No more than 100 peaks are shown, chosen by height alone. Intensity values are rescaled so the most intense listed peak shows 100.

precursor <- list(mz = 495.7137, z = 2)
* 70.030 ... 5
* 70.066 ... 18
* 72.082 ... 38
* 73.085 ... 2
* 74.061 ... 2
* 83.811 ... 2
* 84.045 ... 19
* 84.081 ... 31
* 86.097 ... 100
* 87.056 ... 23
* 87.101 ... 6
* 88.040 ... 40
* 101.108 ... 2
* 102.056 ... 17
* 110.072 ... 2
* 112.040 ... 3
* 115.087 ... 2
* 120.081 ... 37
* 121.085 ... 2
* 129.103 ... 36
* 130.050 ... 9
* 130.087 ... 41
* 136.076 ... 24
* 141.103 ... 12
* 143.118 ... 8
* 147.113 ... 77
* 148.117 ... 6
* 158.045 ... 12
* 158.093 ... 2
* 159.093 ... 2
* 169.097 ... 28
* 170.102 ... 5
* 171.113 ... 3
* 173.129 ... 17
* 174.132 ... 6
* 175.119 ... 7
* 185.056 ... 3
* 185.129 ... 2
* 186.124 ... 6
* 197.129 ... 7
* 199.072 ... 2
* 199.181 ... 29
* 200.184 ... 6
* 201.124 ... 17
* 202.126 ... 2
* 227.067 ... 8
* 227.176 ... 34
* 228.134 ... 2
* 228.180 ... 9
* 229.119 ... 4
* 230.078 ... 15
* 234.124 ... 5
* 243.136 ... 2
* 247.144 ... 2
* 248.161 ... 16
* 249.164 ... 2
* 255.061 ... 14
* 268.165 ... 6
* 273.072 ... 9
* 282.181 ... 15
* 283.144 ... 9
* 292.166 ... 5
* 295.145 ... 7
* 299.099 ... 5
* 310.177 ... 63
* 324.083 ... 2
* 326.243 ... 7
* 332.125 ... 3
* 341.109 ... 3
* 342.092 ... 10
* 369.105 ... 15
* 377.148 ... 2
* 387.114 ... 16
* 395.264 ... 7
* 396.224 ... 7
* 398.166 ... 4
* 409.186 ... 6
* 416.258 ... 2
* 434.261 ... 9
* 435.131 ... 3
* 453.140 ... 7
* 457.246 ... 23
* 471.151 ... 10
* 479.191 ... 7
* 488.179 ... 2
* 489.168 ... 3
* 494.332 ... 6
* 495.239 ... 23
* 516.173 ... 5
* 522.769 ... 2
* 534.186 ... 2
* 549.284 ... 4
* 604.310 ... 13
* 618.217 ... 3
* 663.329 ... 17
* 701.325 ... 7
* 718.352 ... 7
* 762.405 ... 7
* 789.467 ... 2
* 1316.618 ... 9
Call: [Formyl]-EDNFFYK
Chance of being right: 75%
Not ruled out: something unlisted [25%]
Neutral mass: 989.413 Da
Fragment assignments: Imm-E-H2O at 84.045, Imm-K-NH3 at 84.081, Imm-N at 87.056, Imm-D at 88.040, Imm-K at 101.108, Imm-E at 102.056, Imm-F at 120.081, Imm-F 13C at 121.085, y1-H2O at 129.103, a1 at 130.050, y1-NH3 at 130.087, Imm-Y at 136.076, y1 at 147.113, y1 13C at 148.117, b1 at 158.045, b2-H2O at 255.061, b2 at 273.072, y2-H2O at 292.166, y2 at 310.177, b3-H2O at 369.105, int. DNF at 377.148, b3 at 387.114, int. NFF at 409.186, y3 at 457.246, b4-H2O at 516.173, b4 at 534.186, y4 at 604.310, y5-NH3 at 701.325, y5 at 718.352

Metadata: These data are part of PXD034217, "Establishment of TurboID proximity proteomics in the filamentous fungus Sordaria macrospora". Sample species: Sordaria macrospora. The proteins underwent trypsin digestion. Source instrument: Q Exactive HF. Peaks come from MaxQuant's processed lists, in which most multiply charged fragments are given as 1+.